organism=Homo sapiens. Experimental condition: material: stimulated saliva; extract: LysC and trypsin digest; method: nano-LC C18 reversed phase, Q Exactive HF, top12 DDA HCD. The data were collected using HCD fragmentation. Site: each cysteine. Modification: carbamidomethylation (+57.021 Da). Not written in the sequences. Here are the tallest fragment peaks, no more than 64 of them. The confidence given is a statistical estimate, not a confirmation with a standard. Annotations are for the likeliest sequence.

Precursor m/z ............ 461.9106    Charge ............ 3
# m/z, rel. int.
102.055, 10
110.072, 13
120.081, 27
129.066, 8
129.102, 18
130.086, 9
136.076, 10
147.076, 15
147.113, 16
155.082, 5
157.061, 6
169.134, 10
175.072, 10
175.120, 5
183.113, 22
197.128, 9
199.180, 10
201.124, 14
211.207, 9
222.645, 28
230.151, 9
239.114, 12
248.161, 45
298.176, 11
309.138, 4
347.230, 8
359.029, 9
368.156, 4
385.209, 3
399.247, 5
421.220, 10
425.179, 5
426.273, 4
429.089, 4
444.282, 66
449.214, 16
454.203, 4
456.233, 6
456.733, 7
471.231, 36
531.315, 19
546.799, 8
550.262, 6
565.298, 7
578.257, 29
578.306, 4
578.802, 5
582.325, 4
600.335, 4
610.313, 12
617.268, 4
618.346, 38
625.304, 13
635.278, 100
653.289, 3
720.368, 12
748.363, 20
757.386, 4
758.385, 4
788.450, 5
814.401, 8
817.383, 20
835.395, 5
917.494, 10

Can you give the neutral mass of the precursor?
Applying (m/z − 1.00728) × 3 yields 1382.710 Da.

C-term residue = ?
Lysine (K)

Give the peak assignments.
147.113 y(1) | 248.161 y(2) | 347.230 y(3) | 444.282 y(4) | 222.645 y(4)(2+) | 531.315 y(5) | 618.346 y(6) | 788.450 y(8) | 917.494 y(9) | 578.306 y(11)(2+) | 653.289 b(6) | 129.102 y(1)-18 | 130.086 y(1)-17 | 230.151 y(2)-18 | 426.273 y(4)-18 | 600.335 y(6)-18 | 449.214 b(4)-18 | 578.257 b(5)-18 | 635.278 b(6)-18 | 748.363 b(7)-18 | 835.395 b(8)-18 | 102.055 a(1) | 201.124 a(2) | 456.233 parent-17(3+) | 147.076 internal SS-28 | 157.061 internal SS-18 | 169.134 internal PV-28 | 175.072 internal SS | 197.128 internal PV | 239.114 internal TH | 298.176 internal PVT | 368.156 internal THQ(+0.98) | 385.209 internal LSSP | 425.179 internal THQ(+0.98)G | 110.072 imm(H)

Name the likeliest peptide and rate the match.
#1 EVTHQ(+0.98)GLSSPVTK (confidence 0.99)

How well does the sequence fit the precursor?
Theoretical m/z 461.9087; mass error +4.2 ppm.

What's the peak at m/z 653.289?
For m/z 653.289, the assignment is b(6): the first 6 residues (EVTHQG), charge 1+.

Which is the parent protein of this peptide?
Immunoglobulin kappa constant (IGKC, P01834), residues 88 to 100 (other genes whose proteins hold it: 1).